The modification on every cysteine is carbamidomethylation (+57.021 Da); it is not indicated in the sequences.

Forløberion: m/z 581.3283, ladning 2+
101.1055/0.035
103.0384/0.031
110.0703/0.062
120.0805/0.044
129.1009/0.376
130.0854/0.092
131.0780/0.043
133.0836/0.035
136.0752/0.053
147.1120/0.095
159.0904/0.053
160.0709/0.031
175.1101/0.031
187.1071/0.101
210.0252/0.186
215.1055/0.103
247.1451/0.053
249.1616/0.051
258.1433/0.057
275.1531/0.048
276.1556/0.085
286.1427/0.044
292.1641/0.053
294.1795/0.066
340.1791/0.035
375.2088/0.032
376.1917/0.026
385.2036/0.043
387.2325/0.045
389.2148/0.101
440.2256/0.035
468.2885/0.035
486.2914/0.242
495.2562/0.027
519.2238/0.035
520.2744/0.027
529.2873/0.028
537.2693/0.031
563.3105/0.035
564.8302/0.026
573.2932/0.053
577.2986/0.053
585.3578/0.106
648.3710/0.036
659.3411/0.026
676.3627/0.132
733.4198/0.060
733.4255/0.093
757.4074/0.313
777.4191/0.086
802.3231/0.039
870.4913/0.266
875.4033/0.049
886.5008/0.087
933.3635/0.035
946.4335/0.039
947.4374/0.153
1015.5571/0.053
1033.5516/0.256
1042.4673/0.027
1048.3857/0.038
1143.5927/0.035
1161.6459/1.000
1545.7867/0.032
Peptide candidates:
* KYLGDVPIEK, probability 99%
Modified residues: none
Theoretical neutral mass: 1160.6441 Da
Matched intensity: 61%
Order not shown by the fragments: G4-D5, P7-I8
Matched peaks: a1 101.1055; y1-H2O 129.1009; y1-NH3 130.0854; imm(Y) 136.0752; y1 147.1120; y2-H2O 258.1433; y2 276.1556; b2 292.1641; b3-H2O 387.2325; y4-H2O 468.2885; y4 486.2914; b5 577.2986; y5 585.3578; a6 648.3710; b6-NH3 659.3411; b6 676.3627; y7 757.4074; y8 870.4913; b8 886.5008; b9 1015.5571; y9 1033.5516; prec 1161.6459

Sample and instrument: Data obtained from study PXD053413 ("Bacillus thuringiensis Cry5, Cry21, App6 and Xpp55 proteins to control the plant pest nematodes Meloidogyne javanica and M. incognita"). Sample from Bacillus thuringiensis. The digest was prepared with trypsin. These spectra were measured on TripleTOF 6600.